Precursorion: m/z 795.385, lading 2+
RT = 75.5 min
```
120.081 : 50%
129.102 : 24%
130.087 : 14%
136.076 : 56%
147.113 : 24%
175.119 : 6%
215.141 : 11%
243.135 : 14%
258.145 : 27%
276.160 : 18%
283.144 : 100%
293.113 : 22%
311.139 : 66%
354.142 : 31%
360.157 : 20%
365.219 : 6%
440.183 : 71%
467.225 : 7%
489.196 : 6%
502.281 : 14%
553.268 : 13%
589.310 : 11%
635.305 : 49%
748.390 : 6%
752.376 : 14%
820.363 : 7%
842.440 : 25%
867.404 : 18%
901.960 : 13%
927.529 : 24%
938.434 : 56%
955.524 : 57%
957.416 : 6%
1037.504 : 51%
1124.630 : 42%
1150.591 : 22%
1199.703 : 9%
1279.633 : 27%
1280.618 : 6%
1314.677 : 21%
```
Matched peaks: y1 +K at 147.113, y3 +FA at 365.219, y4 +H at 502.281, y5 +S at 589.310, y6 +Y at 752.376, y7 +D at 867.404, y8 +A at 938.434, y9 +V at 1037.504, y10 +I at 1150.591, y11 +E at 1279.633, b2 +FY at 311.139, b3 +E at 440.183, b4 +I at 553.268, y1-H2O at 129.102, y1-NH3 at 130.087, a2 at 283.144, internal EI-CO at 215.141, internal EI at 243.135, internal YE at 293.113, F immonium at 120.081, Y immonium at 136.076
First choice: FYEIVADYSHFAK
Conf.: 99%
Alternatives: n/a
Modifications: none | Chemical formula: C77H104N16O21 | Monoisotopic mass: 1588.7562 Da | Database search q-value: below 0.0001 | Protein match: Multifunctional fusion protein (cysC, A1BAB6) | Organism: Paracoccus denitrificans | Order not fixed by the main ion series: F1-Y2, F11-A12

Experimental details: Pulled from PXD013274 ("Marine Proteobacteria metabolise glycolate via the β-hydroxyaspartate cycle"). The sample is from Paracoccus denitrificans PD1222. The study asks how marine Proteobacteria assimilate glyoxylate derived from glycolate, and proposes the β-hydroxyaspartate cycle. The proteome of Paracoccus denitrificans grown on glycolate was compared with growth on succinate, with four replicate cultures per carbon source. The sample: strain: PD1222; material: cells; time: mid-exponential phase; extract: SDS lysate, tryptic peptides (SP3). Protein cleavage by trypsin. Analysis was carried out on Q Exactive.